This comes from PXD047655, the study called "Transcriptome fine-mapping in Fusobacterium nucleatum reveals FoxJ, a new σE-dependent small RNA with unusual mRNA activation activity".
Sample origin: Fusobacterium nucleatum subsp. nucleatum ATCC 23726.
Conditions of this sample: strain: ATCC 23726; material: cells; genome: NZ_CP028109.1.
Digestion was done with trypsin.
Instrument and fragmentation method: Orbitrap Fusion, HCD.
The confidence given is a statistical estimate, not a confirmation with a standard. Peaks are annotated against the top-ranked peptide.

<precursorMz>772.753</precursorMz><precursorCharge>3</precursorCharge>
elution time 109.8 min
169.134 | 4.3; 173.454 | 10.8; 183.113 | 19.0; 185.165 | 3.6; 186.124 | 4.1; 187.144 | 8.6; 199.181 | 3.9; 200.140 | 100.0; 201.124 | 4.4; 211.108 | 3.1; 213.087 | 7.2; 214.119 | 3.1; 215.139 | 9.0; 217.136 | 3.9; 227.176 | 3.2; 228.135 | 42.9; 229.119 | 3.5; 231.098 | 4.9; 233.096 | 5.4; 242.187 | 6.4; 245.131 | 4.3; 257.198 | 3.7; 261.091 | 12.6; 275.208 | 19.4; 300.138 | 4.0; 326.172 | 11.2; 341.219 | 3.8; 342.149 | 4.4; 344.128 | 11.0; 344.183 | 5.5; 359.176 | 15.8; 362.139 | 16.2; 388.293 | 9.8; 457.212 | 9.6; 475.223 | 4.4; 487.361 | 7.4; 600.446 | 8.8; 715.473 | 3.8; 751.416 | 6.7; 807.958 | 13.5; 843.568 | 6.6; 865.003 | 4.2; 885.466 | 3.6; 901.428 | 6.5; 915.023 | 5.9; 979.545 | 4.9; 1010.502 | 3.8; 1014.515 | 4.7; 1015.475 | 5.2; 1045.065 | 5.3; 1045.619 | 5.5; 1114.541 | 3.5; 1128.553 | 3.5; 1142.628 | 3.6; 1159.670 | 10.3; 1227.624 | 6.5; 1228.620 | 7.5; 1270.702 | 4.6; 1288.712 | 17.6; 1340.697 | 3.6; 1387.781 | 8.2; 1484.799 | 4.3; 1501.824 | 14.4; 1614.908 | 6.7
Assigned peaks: int NV-CO 186.124 | int TI-CO 187.144 | int IL-CO 199.181 | a2+ 200.140 | int VE-CO 201.124 | b2-NH3+ 211.108 | int ET-H2O 213.087 | int NV 214.119 | int TI 215.139 | int LM-CO 217.136 | int IL 227.176 | b2+ 228.135 | int VE 229.119 | int ET 231.098 | int ME-CO 233.096 | int IK 242.187 | int LM 245.131 | y2-H2O+ 257.198 | int ME 261.091 | y2+ 275.208 | int ETI-H2O 326.172 | int ILN 341.219 | b3-NH3+ 342.149 | int MET-H2O 344.128 | int ETI 344.183 | b3+ 359.176 | int MET 362.139 | y3+ 388.293 | int LMET 475.223 | y4+ 487.361 | y5+ 600.446 | y6+ 715.473 | y13++ 751.416 | y14++ 807.958 | y7+ 843.568 | y16++ 915.023 | y17++ 979.545 | y18++ 1045.065 | y9+ 1045.619 | y10+ 1159.670 | y11-H2O+ 1270.702 | y11+ 1288.712 | y12+ 1387.781 | y13-NH3+ 1484.799 | y13+ 1501.824 | y14+ 1614.908
ID: NLMETILNVENSDKDIVIKK
Probability correct: 0.99
Intensity explained: 81%; Protein: Glucose-6-phosphate isomerase (pgi, Q8RHH5); Residues: 321-340; Neutral mass: 2315.237 Da; Stretches of unproven order: N1-L2, T5-I6, S12-D13